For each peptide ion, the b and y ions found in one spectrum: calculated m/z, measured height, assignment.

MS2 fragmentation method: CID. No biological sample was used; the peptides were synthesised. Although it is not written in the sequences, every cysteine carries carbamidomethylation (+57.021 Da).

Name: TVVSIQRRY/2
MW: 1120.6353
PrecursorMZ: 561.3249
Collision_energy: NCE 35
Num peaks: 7
201.123 416 b2+
300.192 83 b3+
338.182 166 y2+
461.267 250 y7++
470.788 999 b8++
510.801 83 y8++
784.468 166 b7+

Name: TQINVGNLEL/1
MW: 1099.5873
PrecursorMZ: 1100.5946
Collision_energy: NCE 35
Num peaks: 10
457.241 49 b4+
545.293 37 y5+
556.309 432 b5+
613.330 49 b6+
644.361 284 y6+
727.373 173 b7+
758.404 407 y7+
840.457 925 b8+
871.488 382 y8+
969.500 999 b9+

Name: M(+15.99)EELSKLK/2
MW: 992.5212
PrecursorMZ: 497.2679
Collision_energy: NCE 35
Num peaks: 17
147.113 80 y1+
260.197 350 y2+
277.085 350 b2+
294.708 10 y5++
359.229 40 y6++
388.292 180 y3+
406.128 549 b3+
423.750 40 y7++
424.215 70 b7++
475.324 639 y4+
519.212 150 b4+
588.408 719 y5+
606.244 100 b5+
717.451 999 y6+
734.339 120 b6+
846.493 120 y7+
847.423 440 b7+

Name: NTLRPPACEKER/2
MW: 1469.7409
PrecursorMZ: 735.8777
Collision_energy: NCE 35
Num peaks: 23
216.098 10 b2+
329.182 40 b3+
432.257 190 y3+
445.213 20 y7++
485.283 340 b4+
493.740 90 y8++
520.253 10 b9++
561.299 30 y4+
571.790 30 y9++
584.301 10 b10++
628.332 50 y10++
648.822 110 b11++
678.856 40 y11++
679.389 30 b6+
721.330 30 y5+
750.426 40 b7+
792.367 40 y6+
889.420 50 y7+
910.456 50 b8+
986.472 999 y8+
1039.499 230 b9+
1167.594 60 b10+
1296.636 260 b11+

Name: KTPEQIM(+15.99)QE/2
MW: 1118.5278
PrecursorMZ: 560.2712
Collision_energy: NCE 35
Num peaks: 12
230.150 294 b2+
276.119 470 y2+
423.154 999 y3+
456.245 235 b4+
486.745 470 b8++
536.238 353 y4+
584.304 294 b5+
664.297 235 y5+
697.388 881 b6+
844.423 940 b7+
890.392 823 y7+
972.482 411 b8+

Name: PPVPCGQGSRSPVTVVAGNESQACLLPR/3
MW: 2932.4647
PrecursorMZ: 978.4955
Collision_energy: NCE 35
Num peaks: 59
294.181 40 b3+
385.256 30 y3+
472.753 10 y8++
498.340 30 y4+
518.753 20 b10++
551.265 20 b5+
562.269 10 b11++
608.286 10 b6+
610.796 20 b12++
622.806 10 y11++
658.370 40 y5+
660.330 50 b13++
707.859 10 y13++
710.854 40 b14++
729.408 100 y6+
736.345 30 b7+
760.388 170 b15++
793.366 30 b8+
807.917 10 y15++
809.922 190 b16++
845.441 150 b17++
857.466 70 y7+
873.951 60 b18++
880.398 30 b9+
905.978 70 y17++
930.973 80 b19++
944.498 190 y8+
949.494 100 y18++
995.494 60 b20++
1027.544 80 y19++
1036.499 20 b10+
1039.010 40 b21++
1071.060 30 y20++
1073.541 90 y9+
1099.571 70 y21++
1103.039 30 b22++
1123.531 20 b11+
1138.558 30 b23++
1163.600 20 y22++
1187.584 100 y10+
1192.111 50 y23++
1218.573 30 b24++
1220.584 20 b12+
1244.605 220 y11+
1272.126 30 y24++
1275.115 80 b25++
1315.642 210 y12+
1319.652 20 b13+
1320.653 999 y25++
1331.657 110 b26++
1370.187 100 y26++
1380.184 30 b27++
1414.711 70 y13+
1418.713 80 y27++
1513.779 20 y14+
1519.769 20 b15+
1614.827 10 y15+
1618.837 20 b16+
1810.948 10 y17+

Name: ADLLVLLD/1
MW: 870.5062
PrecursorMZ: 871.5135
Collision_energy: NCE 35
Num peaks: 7
413.239 30 b4+
459.281 20 y4+
512.308 200 b5+
625.392 500 b6+
685.449 20 y6+
738.476 999 b7+
800.476 40 y7+

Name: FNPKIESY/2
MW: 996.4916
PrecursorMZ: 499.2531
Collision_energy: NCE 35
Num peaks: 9
182.081 50 y1+
262.119 440 b2+
269.113 50 y2+
368.697 70 y6++
408.716 30 b7++
425.719 20 y7++
729.393 50 b6+
736.388 999 y6+
816.425 60 b7+

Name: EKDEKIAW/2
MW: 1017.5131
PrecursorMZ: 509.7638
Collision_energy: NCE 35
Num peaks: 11
205.097 999 y1+
276.134 400 y2+
373.172 100 b3+
407.719 200 b7++
445.243 300 y7++
517.313 200 y4+
646.356 200 y5+
743.393 200 b6+
761.383 799 y6+
814.430 799 b7+
889.478 300 y7+

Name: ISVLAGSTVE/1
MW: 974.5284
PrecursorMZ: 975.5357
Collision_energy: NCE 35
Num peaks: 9
484.313 88 b5+
492.230 59 y5+
541.334 88 b6+
563.267 235 y6+
628.366 118 b7+
676.351 264 y7+
729.414 264 b8+
775.420 118 y8+
828.483 999 b9+